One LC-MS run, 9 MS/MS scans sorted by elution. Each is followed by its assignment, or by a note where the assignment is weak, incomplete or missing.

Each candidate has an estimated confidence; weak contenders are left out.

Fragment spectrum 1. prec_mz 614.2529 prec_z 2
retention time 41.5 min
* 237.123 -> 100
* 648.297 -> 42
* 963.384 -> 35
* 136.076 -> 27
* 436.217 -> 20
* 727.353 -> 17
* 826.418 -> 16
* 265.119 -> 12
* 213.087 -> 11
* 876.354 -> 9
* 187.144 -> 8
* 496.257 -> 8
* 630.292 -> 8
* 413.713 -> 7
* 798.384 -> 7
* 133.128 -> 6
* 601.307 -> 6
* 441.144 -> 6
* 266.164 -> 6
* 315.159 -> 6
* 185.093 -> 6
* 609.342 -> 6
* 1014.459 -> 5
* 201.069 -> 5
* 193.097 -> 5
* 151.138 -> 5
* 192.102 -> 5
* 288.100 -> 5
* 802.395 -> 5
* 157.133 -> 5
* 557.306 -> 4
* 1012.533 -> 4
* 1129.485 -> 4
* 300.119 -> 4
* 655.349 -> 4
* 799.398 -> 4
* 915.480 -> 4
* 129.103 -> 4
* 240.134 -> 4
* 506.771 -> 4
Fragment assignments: 151.14 (y_1 +K[+4.0251]), 436.22 (y_3 +C[+125.0477]G), 648.30 (y_5 +PD), 876.35 (y_6 +C[+125.0477]), 963.38 (y_7 +S), 265.12 (b_2 +TY), 133.13 (y_1-H2O), 630.29 (y_5-H2O), 237.12 (a_2), 185.09 (int PD-CO), 213.09 (int PD), 441.14 (int C[+125.0477]PD), 136.08 (Y immonium)
Assignment: TYSC[+125.0477]PDC[+125.0477]GK[+4.0251]
Confidence: 85%
Protein: Zinc finger protein 768 (ZNF768, Q9H5H4) | Location: 456-464 | Protein's organism: Homo sapiens

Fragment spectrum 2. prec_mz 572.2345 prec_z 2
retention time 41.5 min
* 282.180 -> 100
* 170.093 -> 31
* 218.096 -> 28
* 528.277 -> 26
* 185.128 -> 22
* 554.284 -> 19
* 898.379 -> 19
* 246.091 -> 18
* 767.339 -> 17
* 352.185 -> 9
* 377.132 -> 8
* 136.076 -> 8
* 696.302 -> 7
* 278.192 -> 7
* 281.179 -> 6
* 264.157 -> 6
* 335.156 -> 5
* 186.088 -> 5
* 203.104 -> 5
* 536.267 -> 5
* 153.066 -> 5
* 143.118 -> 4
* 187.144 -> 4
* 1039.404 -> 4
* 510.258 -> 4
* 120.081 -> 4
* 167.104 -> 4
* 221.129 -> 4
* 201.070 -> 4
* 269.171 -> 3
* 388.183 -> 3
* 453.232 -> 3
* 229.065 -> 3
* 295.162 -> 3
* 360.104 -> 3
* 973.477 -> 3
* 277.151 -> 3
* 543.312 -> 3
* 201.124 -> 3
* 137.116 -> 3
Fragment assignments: 185.13 (y_1 +R[+10.0083]), 282.18 (y_2 +P), 696.30 (y_5 +AC[+125.0477]D), 767.34 (y_6 +A), 898.38 (y_7 +M), 246.09 (b_2 +NM), 377.13 (b_3 +M), 229.07 (b_2-NH3), 360.10 (b_3-NH3), 218.10 (a_2)
Assignment: NMMAAC[+125.0477]DPR[+10.0083]
Confidence: 80%

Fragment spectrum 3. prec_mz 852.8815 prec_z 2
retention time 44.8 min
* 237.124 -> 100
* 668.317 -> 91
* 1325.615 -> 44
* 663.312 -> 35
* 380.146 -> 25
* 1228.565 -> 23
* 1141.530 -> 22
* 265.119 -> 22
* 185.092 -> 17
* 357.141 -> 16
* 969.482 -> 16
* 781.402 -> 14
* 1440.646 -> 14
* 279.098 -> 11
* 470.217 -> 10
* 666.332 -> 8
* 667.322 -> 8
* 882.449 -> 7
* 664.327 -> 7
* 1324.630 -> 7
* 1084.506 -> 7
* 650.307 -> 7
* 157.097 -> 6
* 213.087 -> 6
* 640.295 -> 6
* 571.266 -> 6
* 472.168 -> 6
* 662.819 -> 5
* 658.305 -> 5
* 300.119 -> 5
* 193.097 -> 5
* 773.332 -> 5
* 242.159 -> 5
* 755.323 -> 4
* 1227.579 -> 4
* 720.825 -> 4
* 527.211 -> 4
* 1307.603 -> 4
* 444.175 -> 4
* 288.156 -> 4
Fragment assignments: 242.16 (y_2 +SK[+8.0142]), 470.22 (y_3 +C[+125.0477]), 571.27 (y_4 +T), 668.32 (y_5 +P), 781.40 (y_6 +L), 882.45 (y_7 +T), 969.48 (y_8 +S), 1084.51 (y_9 +D), 1141.53 (y_10 +G), 1228.57 (y_11 +S), 1325.62 (y_12 +P), 663.31 (y_12 2+), 1440.65 (y_13 +D), 720.83 (y_13 2+), 265.12 (b_2 +TY), 380.15 (b_3 +D), 650.31 (y_5-H2O), 1307.60 (y_12-H2O), 237.12 (a_2), 157.10 (int PS-CO), 185.09 (int PS), 213.09 (int DP), 279.10 (int YD), 300.12 (int DPS), 357.14 (int DPSG), 444.18 (int PSGDS)
Assignment: TYDPSGDSTLPTC[+125.0477]SK[+8.0142]
Confidence: 90%
Protein: Nucleolar protein 58 (NOP58, Q9Y2X3) | Location: 427-441 | Protein's organism: Homo sapiens

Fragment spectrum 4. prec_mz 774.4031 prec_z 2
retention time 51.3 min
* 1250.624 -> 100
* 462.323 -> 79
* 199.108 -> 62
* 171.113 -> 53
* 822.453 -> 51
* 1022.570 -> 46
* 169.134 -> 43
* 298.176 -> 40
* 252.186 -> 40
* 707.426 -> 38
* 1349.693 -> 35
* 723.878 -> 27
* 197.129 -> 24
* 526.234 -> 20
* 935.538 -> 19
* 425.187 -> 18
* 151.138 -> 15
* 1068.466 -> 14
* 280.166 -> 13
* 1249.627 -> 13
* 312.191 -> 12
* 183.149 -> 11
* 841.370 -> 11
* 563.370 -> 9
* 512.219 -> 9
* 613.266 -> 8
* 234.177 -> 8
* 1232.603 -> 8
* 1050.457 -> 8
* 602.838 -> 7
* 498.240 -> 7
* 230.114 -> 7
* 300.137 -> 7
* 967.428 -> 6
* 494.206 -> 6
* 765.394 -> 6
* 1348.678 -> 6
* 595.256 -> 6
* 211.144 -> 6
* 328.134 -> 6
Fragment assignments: 151.14 (y_1 +K[+4.0251]), 252.19 (y_2 +T), 462.32 (y_4 +PI), 563.37 (y_5 +T), 707.43 (y_7 +GS), 822.45 (y_8 +D), 935.54 (y_9 +I), 1022.57 (y_10 +S), 1250.62 (y_11 +C[+125.0477]), 1349.69 (y_12 +V), 723.88 (y_13 2+ +P), 199.11 (b_2 +TP), 298.18 (b_3 +V), 526.23 (b_4 +C[+125.0477]), 613.27 (b_5 +S), 841.37 (b_7 +ID), 234.18 (y_2-H2O), 280.17 (b_3-H2O), 595.26 (b_5-H2O), 967.43 (b_9-H2O), 1068.47 (b_10-H2O), 171.11 (a_2), 498.24 (a_4), 765.39 (parent-H2O 2+), 169.13 (int PV-CO), 183.15 (int PI-CO), 197.13 (int PV), 211.14 (int PI), 300.14 (int VC[+125.0477]-CO), 312.19 (int TPI), 328.13 (int VC[+125.0477]), 425.19 (int PVC[+125.0477]), 512.22 (int PVC[+125.0477]S)
Assignment: TPVC[+125.0477]SIDGSTPITK[+4.0251]
Confidence: 90%
Protein: Reticulon-3 (RTN3, O95197) | Location: 387-400 | Protein's organism: Homo sapiens

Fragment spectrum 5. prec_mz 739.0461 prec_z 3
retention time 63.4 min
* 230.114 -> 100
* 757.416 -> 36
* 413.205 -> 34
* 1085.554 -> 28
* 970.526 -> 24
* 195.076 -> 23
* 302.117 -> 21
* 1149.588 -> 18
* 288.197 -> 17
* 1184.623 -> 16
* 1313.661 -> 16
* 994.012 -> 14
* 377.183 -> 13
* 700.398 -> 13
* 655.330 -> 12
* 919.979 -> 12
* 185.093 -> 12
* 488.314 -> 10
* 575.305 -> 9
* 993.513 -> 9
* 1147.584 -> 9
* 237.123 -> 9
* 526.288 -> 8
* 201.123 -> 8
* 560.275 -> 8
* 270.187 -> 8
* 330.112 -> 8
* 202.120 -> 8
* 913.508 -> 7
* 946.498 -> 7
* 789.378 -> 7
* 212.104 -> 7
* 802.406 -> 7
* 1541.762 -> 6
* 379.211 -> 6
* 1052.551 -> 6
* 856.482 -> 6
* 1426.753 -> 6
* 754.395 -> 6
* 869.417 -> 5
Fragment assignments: 288.20 (y_2 +HK[+4.0251]), 488.31 (y_4 +TV), 700.40 (y_6 +PD), 757.42 (y_7 +G), 379.21 (y_7 2+), 856.48 (y_8 +V), 913.51 (y_9 +G), 970.53 (y_10 +G), 1085.55 (y_11 +D), 1184.62 (y_12 +V), 1313.66 (y_13 +E), 1426.75 (y_14 +I), 1541.76 (y_15 +D), 919.98 (y_18 2+ +PSL), 993.51 (y_19 2+ +F), 230.11 (b_2 +TQ), 377.18 (b_3 +F), 789.38 (b_7), 270.19 (y_2-H2O), 212.10 (b_2-H2O), 202.12 (a_2), 185.09 (int PS), 201.12 (int SL), 413.21 (int PSLD), 526.29 (int PSLDI), 655.33 (int PSLDIE), 994.01 (y_19 2+ 13C)
Assignment: TQFPSLDIEVDGGVGPDTVHK[+4.0251]
Confidence: 99%
Intensity explained: 77% | Bond coverage: 14 of 20 | Protein: Ribulose-phosphate 3-epimerase (RPE, Q96AT9) | Location: 165-185 | Protein's organism: Homo sapiens

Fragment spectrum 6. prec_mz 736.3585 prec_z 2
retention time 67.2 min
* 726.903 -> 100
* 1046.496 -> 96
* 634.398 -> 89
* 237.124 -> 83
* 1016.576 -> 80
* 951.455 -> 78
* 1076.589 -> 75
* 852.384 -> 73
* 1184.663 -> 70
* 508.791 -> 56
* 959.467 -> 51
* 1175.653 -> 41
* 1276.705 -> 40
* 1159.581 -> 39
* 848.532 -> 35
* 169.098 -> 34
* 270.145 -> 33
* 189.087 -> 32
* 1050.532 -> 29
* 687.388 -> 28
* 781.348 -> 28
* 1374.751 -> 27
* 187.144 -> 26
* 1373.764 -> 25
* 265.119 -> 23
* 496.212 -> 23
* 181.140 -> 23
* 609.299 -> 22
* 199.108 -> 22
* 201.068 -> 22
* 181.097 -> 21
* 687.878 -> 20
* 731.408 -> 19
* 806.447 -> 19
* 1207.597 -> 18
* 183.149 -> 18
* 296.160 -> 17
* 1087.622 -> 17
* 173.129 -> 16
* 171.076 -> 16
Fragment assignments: no ion series assigned
Assignment: unknown

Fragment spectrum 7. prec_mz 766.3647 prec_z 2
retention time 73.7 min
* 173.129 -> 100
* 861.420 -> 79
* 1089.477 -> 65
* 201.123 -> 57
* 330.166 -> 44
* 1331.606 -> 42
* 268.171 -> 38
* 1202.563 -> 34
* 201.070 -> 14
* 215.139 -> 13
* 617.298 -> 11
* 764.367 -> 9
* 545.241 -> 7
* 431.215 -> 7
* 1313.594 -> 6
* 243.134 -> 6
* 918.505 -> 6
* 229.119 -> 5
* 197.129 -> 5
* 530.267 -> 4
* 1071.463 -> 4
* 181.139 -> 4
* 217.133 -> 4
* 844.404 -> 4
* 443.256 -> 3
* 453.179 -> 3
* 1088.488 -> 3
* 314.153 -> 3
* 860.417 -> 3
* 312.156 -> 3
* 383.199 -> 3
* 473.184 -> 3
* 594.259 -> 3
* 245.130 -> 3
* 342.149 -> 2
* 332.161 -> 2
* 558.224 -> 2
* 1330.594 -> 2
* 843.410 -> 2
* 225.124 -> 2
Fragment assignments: 181.14 (y_1 +R[+6.0201]), 268.17 (y_2 +S), 383.20 (y_3 +D), 530.27 (y_4 +F), 617.30 (y_5 +S), 764.37 (y_6 +F), 861.42 (y_7 +P), 431.22 (y_7 2+), 1089.48 (y_8 +C[+125.0477]), 545.24 (y_8 2+), 1202.56 (y_9 +I), 1331.61 (y_10 +E), 201.12 (b_2 +TV), 330.17 (b_3 +E), 843.41 (y_7-H2O), 1071.46 (y_8-H2O), 1313.59 (y_10-H2O), 312.16 (b_3-H2O), 173.13 (a_2), 215.14 (int EI-CO), 217.13 (int PF-CO), 225.12 (int EI-H2O), 229.12 (int VE), 243.13 (int EI), 245.13 (int PF), 314.15 (int IC[+125.0477]-CO), 332.16 (int PFS), 342.15 (int IC[+125.0477]), 473.18 (int C[+125.0477]PF), 594.26 (int PFSFD)
Assignment: TVEIC[+125.0477]PFSFDSR[+6.0201]
Confidence: 90%
Protein: Targeting protein for Xklp2 (TPX2, Q9ULW0) | Location: 532-543 | Protein's organism: Homo sapiens

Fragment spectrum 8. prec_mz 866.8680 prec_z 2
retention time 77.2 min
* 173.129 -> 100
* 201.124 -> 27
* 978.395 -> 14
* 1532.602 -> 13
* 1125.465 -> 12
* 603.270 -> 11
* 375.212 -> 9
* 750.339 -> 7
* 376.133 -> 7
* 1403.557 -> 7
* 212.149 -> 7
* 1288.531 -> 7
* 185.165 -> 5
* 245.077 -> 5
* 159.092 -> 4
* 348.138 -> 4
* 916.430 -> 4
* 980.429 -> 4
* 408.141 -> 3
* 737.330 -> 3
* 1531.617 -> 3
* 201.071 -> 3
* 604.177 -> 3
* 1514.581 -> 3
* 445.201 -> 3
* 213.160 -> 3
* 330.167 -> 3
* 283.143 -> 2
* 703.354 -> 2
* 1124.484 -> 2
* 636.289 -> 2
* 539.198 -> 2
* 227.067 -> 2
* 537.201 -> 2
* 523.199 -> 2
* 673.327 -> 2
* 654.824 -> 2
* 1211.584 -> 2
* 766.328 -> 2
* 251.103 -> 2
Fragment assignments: 212.15 (y_2 +GK[+8.0142]), 375.21 (y_3 +Y), 603.27 (y_4 +C[+125.0477]), 750.34 (y_5 +F), 978.40 (y_6 +C[+125.0477]), 1125.47 (y_7 +F), 1288.53 (y_8 +Y), 1403.56 (y_9 +D), 1532.60 (y_10 +E), 201.12 (b_2 +TV), 330.17 (b_3 +E), 1514.58 (y_10-H2O), 173.13 (a_2), 227.07 (int ED-H2O), 245.08 (int ED), 348.14 (int FC[+125.0477]-CO), 376.13 (int FC[+125.0477]), 408.14 (int EDY), 523.20 (int FC[+125.0477]F), 539.20 (int YFC[+125.0477])
Assignment: TVEDYFC[+125.0477]FC[+125.0477]YGK[+8.0142]
Confidence: 90%
Protein: General transcription factor II-I (GTF2I, P78347) | Location: 115-126 | Protein's organism: Homo sapiens

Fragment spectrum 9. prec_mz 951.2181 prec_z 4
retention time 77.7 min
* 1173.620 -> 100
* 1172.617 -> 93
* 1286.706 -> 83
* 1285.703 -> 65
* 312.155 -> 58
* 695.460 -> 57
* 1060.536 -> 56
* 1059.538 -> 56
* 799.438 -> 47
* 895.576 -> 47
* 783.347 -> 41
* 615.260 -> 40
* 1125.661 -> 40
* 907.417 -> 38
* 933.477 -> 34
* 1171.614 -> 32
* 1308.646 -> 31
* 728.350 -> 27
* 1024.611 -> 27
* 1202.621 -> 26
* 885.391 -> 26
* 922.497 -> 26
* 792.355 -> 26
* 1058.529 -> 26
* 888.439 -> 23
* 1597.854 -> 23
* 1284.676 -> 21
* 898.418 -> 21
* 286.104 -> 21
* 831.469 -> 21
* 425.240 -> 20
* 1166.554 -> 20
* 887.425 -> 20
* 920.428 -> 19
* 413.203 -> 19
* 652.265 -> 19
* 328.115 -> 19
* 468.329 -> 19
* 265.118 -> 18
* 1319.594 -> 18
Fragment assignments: 468.33 (y_4), 695.46 (y_6 +VQ), 895.58 (y_8 +SL), 1024.61 (y_9 +E), 1125.66 (y_10 +T), 1202.62 (y_22 2+), 265.12 (b_2 +TY), 652.27 (b_6)
Assignment: TYGNTDGPETGFSAIDTDER[+10.0083]NSGPALTESLVQTLVK[+8.0142]
Confidence: 60%

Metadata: Sample: Homo sapiens. The study asks how cells tolerate RNA damage caused by the chemotherapeutic nucleoside analogue azacytidine, and identifies RNF25 as a resistance factor and GCN1/GCN2 as mediators of the integrated stress response. Triple-SILAC-labelled HAP1 cells of different genotypes (control AAVS, RNF25, GCN1 or GCN2 knockout) were treated with cytidine or azacytidine for 4 hours. Labels were pooled, and ubiquitylome (diGly) and phosphoproteome enrichments were analysed. Proteolysis: trypsin. Instrument: Q Exactive Plus; fragmentation: HCD.